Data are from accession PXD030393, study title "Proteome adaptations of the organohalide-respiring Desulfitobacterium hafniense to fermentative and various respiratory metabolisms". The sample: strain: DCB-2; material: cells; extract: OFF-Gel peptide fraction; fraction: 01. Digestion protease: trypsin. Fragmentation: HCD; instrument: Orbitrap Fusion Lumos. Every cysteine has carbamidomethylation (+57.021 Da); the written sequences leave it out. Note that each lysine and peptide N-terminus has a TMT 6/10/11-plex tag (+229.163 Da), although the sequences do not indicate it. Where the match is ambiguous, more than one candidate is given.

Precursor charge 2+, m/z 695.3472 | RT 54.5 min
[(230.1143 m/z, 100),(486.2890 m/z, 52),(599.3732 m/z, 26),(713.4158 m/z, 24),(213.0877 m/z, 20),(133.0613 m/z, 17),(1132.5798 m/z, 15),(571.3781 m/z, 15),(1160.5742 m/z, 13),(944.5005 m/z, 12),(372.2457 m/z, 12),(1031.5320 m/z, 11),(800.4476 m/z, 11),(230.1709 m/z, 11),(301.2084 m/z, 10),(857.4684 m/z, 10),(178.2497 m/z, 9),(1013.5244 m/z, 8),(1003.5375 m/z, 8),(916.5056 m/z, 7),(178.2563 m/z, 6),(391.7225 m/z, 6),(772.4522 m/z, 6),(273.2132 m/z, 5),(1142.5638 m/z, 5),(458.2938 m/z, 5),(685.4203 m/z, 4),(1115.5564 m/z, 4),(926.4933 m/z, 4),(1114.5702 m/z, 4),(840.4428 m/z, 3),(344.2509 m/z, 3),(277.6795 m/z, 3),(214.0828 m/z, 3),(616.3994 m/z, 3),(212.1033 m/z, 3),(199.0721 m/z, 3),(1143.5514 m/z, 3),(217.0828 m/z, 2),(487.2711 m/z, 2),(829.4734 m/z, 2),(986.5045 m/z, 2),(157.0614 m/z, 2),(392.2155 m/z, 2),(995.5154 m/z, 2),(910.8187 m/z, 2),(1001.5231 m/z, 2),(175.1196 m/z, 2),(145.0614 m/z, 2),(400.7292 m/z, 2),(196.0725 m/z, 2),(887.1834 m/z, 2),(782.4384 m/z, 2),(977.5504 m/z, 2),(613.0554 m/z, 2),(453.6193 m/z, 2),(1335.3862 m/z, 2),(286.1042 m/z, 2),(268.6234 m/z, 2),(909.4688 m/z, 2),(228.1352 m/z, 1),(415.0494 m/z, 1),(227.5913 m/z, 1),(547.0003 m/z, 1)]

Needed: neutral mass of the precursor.
A neutral mass of 1388.680 Da follows from (m/z − 1.00728) × 2.

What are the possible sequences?
AANINSGSSEPN
Conf.: 0.99

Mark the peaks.
y1 (133.06); int SG (145.06); int SE-H2O (199.07); y2-H2O (212.10); y2-NH3 (213.09); int SE (217.08); int NI (228.14); y2 (230.11); whole tag (230.17); a1 (273.21); b1 (301.21); a2 (344.25); b2 (372.25); a3 (458.29); b3 (486.29); a4 (571.38); b4 (599.37); a5 (685.42); b5 (713.42); a6 (772.45); b6-H2O (782.44); b6 (800.45); a7 (829.47); b7-NH3 (840.44); b7 (857.47); a8 (916.51); b8-H2O (926.49); b8 (944.50); a9 (1003.54); b9-H2O (1013.52); b9 (1031.53); a10 (1132.58); b10-H2O (1142.56); b10-NH3 (1143.55); b10 (1160.57)

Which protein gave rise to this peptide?
Large ribosomal subunit protein uL11 (rplK, B8G1V0), residues 82 to 93.

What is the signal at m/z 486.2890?
The peak at m/z 486.2890 is assigned to b3, which represents the first 3 residues (AAN), charge 1+.

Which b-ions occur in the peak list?
b1, b2, b3, b4, b5, b6, b7, b8, b9 and b10.

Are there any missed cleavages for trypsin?
No.